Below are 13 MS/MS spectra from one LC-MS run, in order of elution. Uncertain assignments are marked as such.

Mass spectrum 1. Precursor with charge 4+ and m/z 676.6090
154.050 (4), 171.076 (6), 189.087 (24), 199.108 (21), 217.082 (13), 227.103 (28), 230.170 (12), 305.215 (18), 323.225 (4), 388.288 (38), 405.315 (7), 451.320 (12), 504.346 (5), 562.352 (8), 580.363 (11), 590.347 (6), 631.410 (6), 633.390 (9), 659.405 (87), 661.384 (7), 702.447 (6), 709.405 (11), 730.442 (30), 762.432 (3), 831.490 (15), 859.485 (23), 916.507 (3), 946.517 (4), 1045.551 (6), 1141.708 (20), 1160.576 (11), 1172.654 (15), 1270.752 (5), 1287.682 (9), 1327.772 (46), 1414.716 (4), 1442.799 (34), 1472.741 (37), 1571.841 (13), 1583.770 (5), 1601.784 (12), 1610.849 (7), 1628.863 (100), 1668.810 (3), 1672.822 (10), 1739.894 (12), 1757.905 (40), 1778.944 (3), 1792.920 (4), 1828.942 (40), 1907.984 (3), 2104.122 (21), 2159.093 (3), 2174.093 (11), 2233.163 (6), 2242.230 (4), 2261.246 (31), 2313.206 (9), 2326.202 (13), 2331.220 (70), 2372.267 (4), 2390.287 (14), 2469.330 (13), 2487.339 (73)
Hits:
* SEPEK[TMTpro]AEGEDGEK[TMTpro]EEK[TMTpro] [99%]
Modified residues: a TMTpro tag on K5, a TMTpro tag on K13 and a TMTpro tag on K16; Precursor mass error: +0.0 ppm; Cleavages seen: 14 of 15
Interpreted peaks: 189.087 (a2), 199.108 (int(EP-CO)), 217.082 (b2), 227.103 (int(EP)), 305.215 (intact tag), 451.320 (y1), 504.346 (int(K[TMTpro]A)), 562.352 (y2-H2O), 580.363 (y2), 633.390 (int(EK[TMTpro]A)), 659.405 (int(PEK[TMTpro])), 709.405 (y3), 730.442 (int(PEK[TMTpro]A)), 762.432 (int(EK[TMTpro]AE)), 859.485 (int(PEK[TMTpro]AE)), 916.507 (int(PEK[TMTpro]AEG)), 946.517 (b6), 1141.708 (y4), 1270.752 (y5), 1327.772 (y6), 1442.799 (y7), 1571.841 (y8), 1610.849 (y9-H2O), 1628.863 (y9), 1739.894 (y10-H2O), 1757.905 (y10), 1828.942 (y11), 2261.246 (y12), 2372.267 (y13-H2O), 2390.287 (y13), 2469.330 (y14-H2O), 2487.339 (y14)

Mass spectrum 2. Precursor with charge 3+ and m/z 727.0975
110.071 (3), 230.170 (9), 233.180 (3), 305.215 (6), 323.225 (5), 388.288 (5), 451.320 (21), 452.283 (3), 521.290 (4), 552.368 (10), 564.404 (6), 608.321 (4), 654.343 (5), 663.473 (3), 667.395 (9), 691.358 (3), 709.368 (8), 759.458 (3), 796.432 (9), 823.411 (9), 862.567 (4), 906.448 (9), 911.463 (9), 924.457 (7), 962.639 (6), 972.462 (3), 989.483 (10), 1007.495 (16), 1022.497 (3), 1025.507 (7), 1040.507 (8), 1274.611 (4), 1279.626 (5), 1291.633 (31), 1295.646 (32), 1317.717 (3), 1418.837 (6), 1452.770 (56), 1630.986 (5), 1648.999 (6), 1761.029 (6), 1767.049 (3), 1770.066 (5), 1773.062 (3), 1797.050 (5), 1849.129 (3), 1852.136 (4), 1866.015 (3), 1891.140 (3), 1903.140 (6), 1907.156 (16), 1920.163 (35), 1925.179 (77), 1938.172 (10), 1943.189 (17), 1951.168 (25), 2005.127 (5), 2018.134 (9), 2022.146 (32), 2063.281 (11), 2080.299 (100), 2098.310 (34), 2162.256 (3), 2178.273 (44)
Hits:
* [TMTpro]-RK[TMTpro]S[Phospho]QEAQVLK[TMTpro] [85%]
Modified residues: a TMTpro tag on the N-terminus, a TMTpro tag on K2, phosphorylation on S3 and a TMTpro tag on K10; Precursor mass error: -0.0 ppm; Cleavages seen: 4 of 9; Protein: Stathmin-2 (Stmn2, P21818)
Interpreted peaks: 305.215 (intact tag), 451.320 (y1), 564.404 (y2), 663.473 (y3), 759.458 (b8-H3PO4++), 862.567 (y5), 962.639 (b3-H3PO4), 1317.717 (b5), 1418.837 (b7-H3PO4), 1630.986 (b9-H3PO4)

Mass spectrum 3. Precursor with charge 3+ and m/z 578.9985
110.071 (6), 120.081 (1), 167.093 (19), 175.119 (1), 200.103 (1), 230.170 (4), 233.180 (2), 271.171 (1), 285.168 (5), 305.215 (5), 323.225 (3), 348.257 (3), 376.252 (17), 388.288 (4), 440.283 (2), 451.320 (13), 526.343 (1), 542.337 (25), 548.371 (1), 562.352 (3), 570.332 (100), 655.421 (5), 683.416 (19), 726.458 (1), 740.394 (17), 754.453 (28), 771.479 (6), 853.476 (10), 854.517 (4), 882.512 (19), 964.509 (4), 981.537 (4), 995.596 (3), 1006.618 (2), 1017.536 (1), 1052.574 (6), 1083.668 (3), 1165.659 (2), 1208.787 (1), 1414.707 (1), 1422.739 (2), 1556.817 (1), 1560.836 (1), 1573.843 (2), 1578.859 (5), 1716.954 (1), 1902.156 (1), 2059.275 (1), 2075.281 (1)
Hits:
* [TMTpro]-AH[Carbamidomethyl]IAQLC[Carbamidomethyl]EK[TMTpro] [90%]
Modified residues: a TMTpro tag on the N-terminus, carbamidomethylation on H2, carbamidomethylation on C7 and a TMTpro tag on K9; Precursor mass error: -0.4 ppm; Cleavages seen: 7 of 8; Protein: Clathrin heavy chain 1 (Cltc, P11442)
Interpreted peaks: 110.071 (imm H), 200.103 (int(AQ)), 305.215 (intact tag), 348.257 (a1), 376.252 (b1), 451.320 (y1), 542.337 (a2), 562.352 (y2-H2O), 570.332 (b2), 655.421 (a3), 683.416 (b3), 726.458 (a4), 740.394 (y3), 754.453 (b4), 853.476 (y4), 854.517 (a5), 882.512 (b5), 964.509 (y5-NH3), 981.537 (y5), 995.596 (b6), 1052.574 (y6), 1165.659 (y7)

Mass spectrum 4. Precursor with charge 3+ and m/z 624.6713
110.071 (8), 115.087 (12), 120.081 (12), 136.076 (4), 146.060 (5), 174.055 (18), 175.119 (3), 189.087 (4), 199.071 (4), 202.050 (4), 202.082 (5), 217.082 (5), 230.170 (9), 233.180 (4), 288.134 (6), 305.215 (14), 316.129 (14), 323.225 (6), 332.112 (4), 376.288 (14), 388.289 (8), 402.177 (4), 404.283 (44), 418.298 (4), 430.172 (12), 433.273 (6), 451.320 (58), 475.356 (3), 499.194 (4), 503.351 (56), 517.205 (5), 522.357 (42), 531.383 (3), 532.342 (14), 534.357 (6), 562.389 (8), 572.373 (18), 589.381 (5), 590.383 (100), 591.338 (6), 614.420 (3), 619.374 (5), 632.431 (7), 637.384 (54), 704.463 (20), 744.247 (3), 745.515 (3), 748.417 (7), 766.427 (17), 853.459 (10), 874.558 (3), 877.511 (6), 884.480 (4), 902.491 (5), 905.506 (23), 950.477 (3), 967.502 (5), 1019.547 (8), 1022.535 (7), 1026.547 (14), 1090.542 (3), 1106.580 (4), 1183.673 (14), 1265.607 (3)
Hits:
* [TMTpro]-VVSPW[Dioxidation]NSEDAK[TMTpro] [90%]
Modified residues: a TMTpro tag on the N-terminus, dioxidation on W5 and a TMTpro tag on K11; Precursor mass error: -0.1 ppm; Cleavages seen: 9 of 10; Protein: Pyruvate dehydrogenase E1 component subunit beta, mitochondrial (Pdhb, P49432)
Interpreted peaks: 189.087 (int(SE-CO)), 199.071 (int(SE-H2O)), 202.082 (int(NS)), 217.082 (int(SE)), 288.134 (int(PW[Dioxidation]-CO)), 305.215 (intact tag), 316.129 (int(PW[Dioxidation])), 376.288 (a1), 404.283 (b1), 430.172 (int(PW[Dioxidation]N)), 451.320 (y1), 475.356 (a2), 503.351 (b2), 517.205 (int(SPW[Dioxidation]N)), 522.357 (y2), 562.389 (a3), 572.373 (b3-H2O), 590.383 (b3), 619.374 (y3-H2O), 637.384 (y3), 748.417 (y4-H2O), 766.427 (y4), 853.459 (y5), 877.511 (a5), 905.506 (b5), 950.477 (y6-NH3), 967.502 (y6), 1019.547 (b6), 1106.580 (b7), 1265.607 (y8-NH3)

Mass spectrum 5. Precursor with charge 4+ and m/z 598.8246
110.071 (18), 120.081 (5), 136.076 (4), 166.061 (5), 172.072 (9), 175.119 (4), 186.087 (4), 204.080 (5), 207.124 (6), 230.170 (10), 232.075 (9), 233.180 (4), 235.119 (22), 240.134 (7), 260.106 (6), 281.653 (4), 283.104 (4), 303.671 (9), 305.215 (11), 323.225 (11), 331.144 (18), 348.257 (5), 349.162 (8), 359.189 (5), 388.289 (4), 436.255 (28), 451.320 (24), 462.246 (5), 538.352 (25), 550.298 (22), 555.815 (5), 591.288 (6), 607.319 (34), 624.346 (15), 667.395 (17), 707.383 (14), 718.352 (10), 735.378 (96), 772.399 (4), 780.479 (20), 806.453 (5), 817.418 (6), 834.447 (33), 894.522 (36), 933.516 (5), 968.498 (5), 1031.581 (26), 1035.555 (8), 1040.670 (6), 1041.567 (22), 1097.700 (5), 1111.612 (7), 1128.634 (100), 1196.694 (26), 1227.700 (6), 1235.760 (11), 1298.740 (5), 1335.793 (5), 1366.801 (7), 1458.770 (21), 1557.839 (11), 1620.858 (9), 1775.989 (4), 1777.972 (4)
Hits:
* [TMTpro]-MNGQVVC[Carbamidomethyl]AVPHNLESK[TMTpro] picked at isotope +1 [99%]
Modified residues: a TMTpro tag on the N-terminus, carbamidomethylation on C7 and a TMTpro tag on K16; Cleavages seen: 15 of 15
Interpreted peaks: 110.071 (imm H), 172.072 (int(NG)), 186.087 (int(GQ)), 204.080 (int(C[Carbamidomethyl]A-CO)), 207.124 (int(PH-CO)), 232.075 (int(C[Carbamidomethyl]A)), 235.119 (int(PH)), 260.106 (int(VC[Carbamidomethyl])), 305.215 (intact tag), 331.144 (int(VC[Carbamidomethyl]A)), 349.162 (int(PHN)), 436.255 (b1), 451.320 (y1), 462.246 (int(PHNL)), 538.352 (y2), 550.298 (b2), 555.815 (y7-H2O++), 591.288 (int(PHNLE)), 607.319 (b3), 667.395 (y3), 707.383 (a4), 718.352 (b4-NH3), 735.378 (b4), 780.479 (y4), 806.453 (a5), 817.418 (b5-NH3), 834.447 (b5), 894.522 (y5), 933.516 (b6), 1031.581 (y6), 1111.612 (y7-NH3), 1128.634 (y7), 1227.700 (y8), 1298.740 (y9), 1458.770 (y10), 1557.839 (y11)

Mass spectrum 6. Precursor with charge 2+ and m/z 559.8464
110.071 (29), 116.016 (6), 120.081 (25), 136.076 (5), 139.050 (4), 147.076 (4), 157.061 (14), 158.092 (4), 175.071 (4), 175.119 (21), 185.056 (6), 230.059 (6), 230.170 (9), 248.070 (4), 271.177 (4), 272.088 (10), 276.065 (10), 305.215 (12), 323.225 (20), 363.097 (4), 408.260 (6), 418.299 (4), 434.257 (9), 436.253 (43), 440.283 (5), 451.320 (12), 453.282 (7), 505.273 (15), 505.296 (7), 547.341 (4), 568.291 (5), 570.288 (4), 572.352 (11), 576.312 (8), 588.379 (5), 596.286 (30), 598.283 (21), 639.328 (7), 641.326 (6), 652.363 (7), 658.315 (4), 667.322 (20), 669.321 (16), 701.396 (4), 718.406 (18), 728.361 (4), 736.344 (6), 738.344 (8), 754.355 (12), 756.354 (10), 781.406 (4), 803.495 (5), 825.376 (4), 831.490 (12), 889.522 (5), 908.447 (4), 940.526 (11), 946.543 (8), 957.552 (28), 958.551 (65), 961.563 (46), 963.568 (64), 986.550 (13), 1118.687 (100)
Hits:
* [TMTpro]-LENGLLR [55%]
* [TMTpro]-IENGLIR [5%]
I/L variants: identical fragment masses.
Interpreted peaks, taking the likeliest candidate: 158.092 (y1-NH3), 175.119 (y1), 271.177 (y2-NH3), 305.215 (intact tag), 418.299 (b1), 547.341 (b2), 572.352 (y5), 701.396 (y6), 718.406 (b4), 803.495 (a5), 831.490 (b5), 1118.687 (precursor)

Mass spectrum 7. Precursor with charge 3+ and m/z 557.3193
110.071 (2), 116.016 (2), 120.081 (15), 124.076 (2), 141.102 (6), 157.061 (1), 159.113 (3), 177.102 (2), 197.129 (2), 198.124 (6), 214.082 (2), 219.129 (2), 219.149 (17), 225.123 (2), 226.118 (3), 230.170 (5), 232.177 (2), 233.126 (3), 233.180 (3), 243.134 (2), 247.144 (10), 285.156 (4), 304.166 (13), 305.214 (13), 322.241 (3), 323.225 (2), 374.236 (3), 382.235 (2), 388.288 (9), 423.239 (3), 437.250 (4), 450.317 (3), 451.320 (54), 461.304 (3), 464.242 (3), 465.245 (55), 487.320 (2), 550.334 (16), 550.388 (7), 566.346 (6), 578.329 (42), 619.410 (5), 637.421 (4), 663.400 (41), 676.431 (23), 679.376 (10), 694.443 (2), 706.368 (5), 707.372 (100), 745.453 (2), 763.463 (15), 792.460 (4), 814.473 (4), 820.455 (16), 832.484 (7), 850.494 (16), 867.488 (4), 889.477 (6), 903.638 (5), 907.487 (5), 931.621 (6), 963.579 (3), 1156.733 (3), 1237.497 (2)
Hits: none found

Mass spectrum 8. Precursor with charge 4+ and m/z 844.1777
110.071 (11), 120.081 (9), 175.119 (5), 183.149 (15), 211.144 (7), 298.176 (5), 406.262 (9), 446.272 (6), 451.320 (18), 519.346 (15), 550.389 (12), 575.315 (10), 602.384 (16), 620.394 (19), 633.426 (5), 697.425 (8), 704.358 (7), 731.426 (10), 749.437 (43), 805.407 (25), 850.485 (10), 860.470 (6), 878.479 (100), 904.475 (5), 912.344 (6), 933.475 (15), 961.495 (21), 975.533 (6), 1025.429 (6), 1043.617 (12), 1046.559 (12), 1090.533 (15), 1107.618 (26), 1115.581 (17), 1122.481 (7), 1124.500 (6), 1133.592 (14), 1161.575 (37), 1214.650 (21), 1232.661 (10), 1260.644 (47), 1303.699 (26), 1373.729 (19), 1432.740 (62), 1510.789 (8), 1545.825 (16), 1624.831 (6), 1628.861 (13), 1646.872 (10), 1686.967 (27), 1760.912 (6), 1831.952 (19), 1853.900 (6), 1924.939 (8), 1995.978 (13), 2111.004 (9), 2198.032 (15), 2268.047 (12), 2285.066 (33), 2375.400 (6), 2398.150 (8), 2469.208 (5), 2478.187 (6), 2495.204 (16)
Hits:
* [TMTpro]-TLTEEPLSSDAANDNHIVAEGVTEEALSR picked at isotope +1 [99%]
Modified residues: a TMTpro tag on the N-terminus; Cleavages seen: 25 of 28; Protein: Tetratricopeptide repeat protein 39C (Ttc39c, Q0VGK2)
Interpreted peaks: 110.071 (imm H), 175.119 (y1), 183.149 (int(PL-CO)), 211.144 (int(PL)), 298.176 (int(PLS)), 406.262 (b1), 446.272 (y4), 519.346 (b2), 575.315 (y5), 602.384 (b3-H2O), 620.394 (b3), 704.358 (y6), 731.426 (b4-H2O), 749.437 (b4), 805.407 (y7), 850.485 (a5), 860.470 (b5-H2O), 878.479 (b5), 904.475 (y8), 961.495 (y9), 975.533 (b6), 1090.533 (y10), 1161.575 (y11), 1260.644 (y12), 1373.729 (y13), 1510.789 (y14), 1624.831 (y15), 1853.900 (y17), 1924.939 (y18), 1995.978 (y19), 2111.004 (y20), 2198.032 (y21), 2268.047 (y22-NH3), 2285.066 (y22), 2398.150 (y23), 2469.208 (b21), 2478.187 (y24-NH3), 2495.204 (y24)

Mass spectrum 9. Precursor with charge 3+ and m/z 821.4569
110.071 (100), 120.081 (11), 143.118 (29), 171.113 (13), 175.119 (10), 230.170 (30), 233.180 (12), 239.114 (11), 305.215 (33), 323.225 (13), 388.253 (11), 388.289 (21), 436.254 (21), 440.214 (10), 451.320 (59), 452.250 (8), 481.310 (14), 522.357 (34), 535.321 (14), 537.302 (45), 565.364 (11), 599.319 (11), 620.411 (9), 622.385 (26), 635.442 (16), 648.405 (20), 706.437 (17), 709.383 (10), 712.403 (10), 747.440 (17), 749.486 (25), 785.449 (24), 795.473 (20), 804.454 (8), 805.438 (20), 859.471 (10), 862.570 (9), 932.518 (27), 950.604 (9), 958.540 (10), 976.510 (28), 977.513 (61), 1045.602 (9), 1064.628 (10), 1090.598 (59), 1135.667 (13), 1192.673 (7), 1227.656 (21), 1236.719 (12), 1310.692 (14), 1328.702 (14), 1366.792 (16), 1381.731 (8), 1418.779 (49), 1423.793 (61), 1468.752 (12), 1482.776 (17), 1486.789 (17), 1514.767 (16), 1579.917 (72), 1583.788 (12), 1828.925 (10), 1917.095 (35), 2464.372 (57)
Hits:
* [TMTpro]-MTPINDLHTADSLNLAK[TMTpro] [99%]
Modified residues: a TMTpro tag on the N-terminus and a TMTpro tag on K17; Precursor mass error: -0.3 ppm; Cleavages seen: 12 of 16; Protein: Beta-adducin (Add2, Q05764)
Interpreted peaks: 110.071 (imm H), 305.215 (intact tag), 436.254 (b1), 440.214 (int(PIND)), 451.320 (y1), 522.357 (y2), 537.302 (b2), 635.442 (y3), 747.440 (b4), 749.486 (y4), 862.570 (y5), 976.510 (b6), 1064.628 (y7), 1135.667 (y8), 1236.719 (y9)

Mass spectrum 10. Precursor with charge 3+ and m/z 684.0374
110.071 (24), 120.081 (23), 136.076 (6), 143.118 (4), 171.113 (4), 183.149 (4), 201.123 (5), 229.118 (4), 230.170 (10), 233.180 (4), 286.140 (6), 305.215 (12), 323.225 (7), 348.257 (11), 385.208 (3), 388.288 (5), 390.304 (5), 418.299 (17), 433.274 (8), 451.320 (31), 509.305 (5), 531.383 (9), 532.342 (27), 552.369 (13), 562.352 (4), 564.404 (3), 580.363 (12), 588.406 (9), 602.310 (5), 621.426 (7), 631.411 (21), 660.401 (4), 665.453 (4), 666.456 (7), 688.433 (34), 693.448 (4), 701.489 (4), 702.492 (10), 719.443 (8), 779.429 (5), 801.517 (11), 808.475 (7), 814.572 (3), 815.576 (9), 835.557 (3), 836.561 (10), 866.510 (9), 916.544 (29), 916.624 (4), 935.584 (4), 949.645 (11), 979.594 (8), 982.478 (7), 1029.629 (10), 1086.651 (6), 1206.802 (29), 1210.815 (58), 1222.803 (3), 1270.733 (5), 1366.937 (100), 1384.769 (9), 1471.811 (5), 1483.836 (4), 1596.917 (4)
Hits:
* LFGHFPGPEFLDIEK[TMTpro] [90%]
Modified residues: a TMTpro tag on K15; Precursor mass error: +0.4 ppm; Cleavages seen: 6 of 14; Protein: Rho GTPase-activating protein 12 (Arhgap12, A0A8I6AN18)
Interpreted peaks: 110.071 (imm H), 120.081 (imm F), 305.215 (intact tag), 451.320 (y1), 562.352 (y2-H2O), 580.363 (y2), 602.310 (b5), 693.448 (y3), 808.475 (y4), 982.478 (b9)

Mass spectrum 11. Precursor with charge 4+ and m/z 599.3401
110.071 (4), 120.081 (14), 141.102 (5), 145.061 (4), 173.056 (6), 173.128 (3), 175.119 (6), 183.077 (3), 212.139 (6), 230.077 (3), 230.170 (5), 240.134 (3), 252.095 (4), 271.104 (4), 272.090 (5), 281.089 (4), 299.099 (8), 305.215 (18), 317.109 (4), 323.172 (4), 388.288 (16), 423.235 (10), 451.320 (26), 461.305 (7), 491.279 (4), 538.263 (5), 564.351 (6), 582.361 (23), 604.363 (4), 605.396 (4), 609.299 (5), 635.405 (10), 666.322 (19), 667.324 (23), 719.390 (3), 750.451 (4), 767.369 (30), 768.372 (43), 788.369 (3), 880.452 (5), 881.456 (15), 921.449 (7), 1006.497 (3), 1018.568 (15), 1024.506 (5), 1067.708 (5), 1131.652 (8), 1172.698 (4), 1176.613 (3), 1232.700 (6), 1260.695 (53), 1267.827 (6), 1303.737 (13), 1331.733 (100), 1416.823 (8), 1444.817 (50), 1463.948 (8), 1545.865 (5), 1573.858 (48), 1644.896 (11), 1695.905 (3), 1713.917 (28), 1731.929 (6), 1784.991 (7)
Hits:
* [TMTpro]-TIRPMDIEAIEAS[Dehydrated]VMK[TMTpro] [85%]
Modified residues: a TMTpro tag on the N-terminus, dehydration on S13 and a TMTpro tag on K16; Precursor mass error: +0.2 ppm; Cleavages seen: 10 of 15; Protein: Pyruvate dehydrogenase E1 component subunit beta, mitochondrial (Pdhb, P49432)
Interpreted peaks: 240.134 (int(AS[Dehydrated]V)), 305.215 (intact tag), 451.320 (y1), 564.351 (y2-H2O), 582.361 (y2), 750.451 (y4), 1018.568 (b6), 1131.652 (b7), 1232.700 (a8), 1260.695 (b8), 1303.737 (a9), 1331.733 (b9), 1416.823 (a10), 1444.817 (b10), 1545.865 (a11), 1573.858 (b11), 1644.896 (b12), 1695.905 (b13-H2O), 1713.917 (b13)

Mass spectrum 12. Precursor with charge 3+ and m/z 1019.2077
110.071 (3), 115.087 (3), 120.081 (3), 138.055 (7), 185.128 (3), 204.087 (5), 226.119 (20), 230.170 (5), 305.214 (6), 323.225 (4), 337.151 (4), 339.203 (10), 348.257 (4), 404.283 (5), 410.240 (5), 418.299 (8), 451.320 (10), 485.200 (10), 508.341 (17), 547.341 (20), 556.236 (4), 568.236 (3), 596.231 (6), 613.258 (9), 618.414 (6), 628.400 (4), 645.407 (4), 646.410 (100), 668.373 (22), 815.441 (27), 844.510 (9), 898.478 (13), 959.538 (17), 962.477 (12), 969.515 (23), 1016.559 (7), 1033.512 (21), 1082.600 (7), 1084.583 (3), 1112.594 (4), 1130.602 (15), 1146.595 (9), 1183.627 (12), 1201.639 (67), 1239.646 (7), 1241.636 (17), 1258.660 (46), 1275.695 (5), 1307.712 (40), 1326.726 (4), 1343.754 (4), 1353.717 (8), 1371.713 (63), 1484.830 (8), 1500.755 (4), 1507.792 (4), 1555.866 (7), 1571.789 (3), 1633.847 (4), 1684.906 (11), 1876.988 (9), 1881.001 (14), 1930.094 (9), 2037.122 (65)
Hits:
* [TMTpro]-LEVPTDGNAGLLAEPQIAM[Oxidation]FC[Carbamidomethyl]GK[TMTpro] [99%]
Modified residues: a TMTpro tag on the N-terminus, oxidation on M19, carbamidomethylation on C21 and a TMTpro tag on K23; Precursor mass error: -0.1 ppm; Cleavages seen: 19 of 22; Protein: Amyloid-beta precursor protein (App, P08592)
Interpreted peaks: 120.081 (imm F), 185.128 (int(LA)), 226.119 (int(PQ)), 305.214 (intact tag), 339.203 (int(PQI)), 410.240 (int(PQIA)), 418.299 (b1), 451.320 (y1), 485.200 (int(PTDGN)), 508.341 (y2), 547.341 (b2), 556.236 (int(PTDGNA)), 618.414 (a3), 628.400 (b3-H2O), 646.410 (b3), 668.373 (y3), 815.441 (y4), 844.510 (b5), 898.478 (y5-CH4SO), 959.538 (b6), 962.477 (y5), 969.515 (y6-CH4SO), 1016.559 (b7), 1033.512 (y6), 1082.600 (y7-CH4SO), 1112.594 (b8-H2O), 1130.602 (b8), 1146.595 (y7), 1183.627 (b9-H2O), 1201.639 (b9), 1241.636 (b10-NH3), 1258.660 (b10), 1307.712 (y9-CH4SO), 1371.713 (y9), 1484.830 (b12), 1500.755 (y10), 1507.792 (y11-CH4SO), 1555.866 (b13), 1571.789 (y11), 1684.906 (b14)

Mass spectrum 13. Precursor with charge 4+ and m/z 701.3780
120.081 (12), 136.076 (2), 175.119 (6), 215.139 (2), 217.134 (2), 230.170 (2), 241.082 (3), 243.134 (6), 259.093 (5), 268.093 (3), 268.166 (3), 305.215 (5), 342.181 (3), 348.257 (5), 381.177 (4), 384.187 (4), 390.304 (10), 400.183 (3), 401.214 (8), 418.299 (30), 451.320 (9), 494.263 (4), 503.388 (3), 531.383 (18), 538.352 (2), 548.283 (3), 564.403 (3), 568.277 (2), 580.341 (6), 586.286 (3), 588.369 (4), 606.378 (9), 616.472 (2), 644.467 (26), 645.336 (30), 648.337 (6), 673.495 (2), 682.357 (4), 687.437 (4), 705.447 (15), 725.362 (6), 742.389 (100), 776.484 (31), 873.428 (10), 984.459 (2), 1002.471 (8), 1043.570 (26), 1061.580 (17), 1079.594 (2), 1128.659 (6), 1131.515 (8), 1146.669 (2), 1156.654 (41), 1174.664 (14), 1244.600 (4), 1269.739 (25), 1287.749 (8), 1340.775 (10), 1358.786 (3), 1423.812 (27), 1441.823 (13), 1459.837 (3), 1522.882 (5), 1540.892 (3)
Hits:
* [TMTpro]-LSTVAST[Dehydrated]DILATVLEEMPPFPER [45%]
* [TMTpro]-LSTVAS[Dehydrated]TDILATVLEEMPPFPER [25%]
* [TMTpro]-LSTVASTD[Dehydrated]ILATVLEEMPPFPER [20%]
The site of the modification is ambiguous.
Protein: AP-2 complex subunit alpha-2 (Ap2a2, P18484)
Interpreted peaks, taking the likeliest candidate: 120.081 (imm F), 175.119 (y1), 215.139 (int(LE-CO)), 241.082 (int(EE-H2O)), 243.134 (int(LE)), 259.093 (int(EE)), 305.215 (intact tag), 342.181 (int(PPF)), 384.187 (y3-NH3), 390.304 (a1), 401.214 (y3), 418.299 (b1), 548.283 (y4), 568.277 (int(PPFPE)), 588.369 (b3-H2O), 606.378 (b3), 645.336 (y5), 687.437 (b4-H2O), 705.447 (b4), 725.362 (y6-NH3), 742.389 (y6), 776.484 (b5), 873.428 (y7), 984.459 (y8-H2O), 1002.471 (y8), 1043.570 (b8-H2O), 1061.580 (b8), 1131.515 (y9), 1146.669 (a9), 1156.654 (b9-H2O), 1174.664 (b9), 1244.600 (y10), 1269.739 (b10-H2O), 1287.749 (b10), 1340.775 (b11-H2O), 1358.786 (b11), 1441.823 (b12-H2O), 1459.837 (b12), 1540.892 (b13-H2O)

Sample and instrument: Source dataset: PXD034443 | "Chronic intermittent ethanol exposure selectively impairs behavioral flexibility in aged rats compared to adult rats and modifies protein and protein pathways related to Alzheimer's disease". In terms of species, the sample is from Rattus norvegicus. Sample details: material: hippocampus; time: young adult (8 weeks old at start); tmt mix: ethanol gavage and water gavage rats; fraction: 5. Peptides were produced with trypsin as the protease. Measured on Q Exactive HF.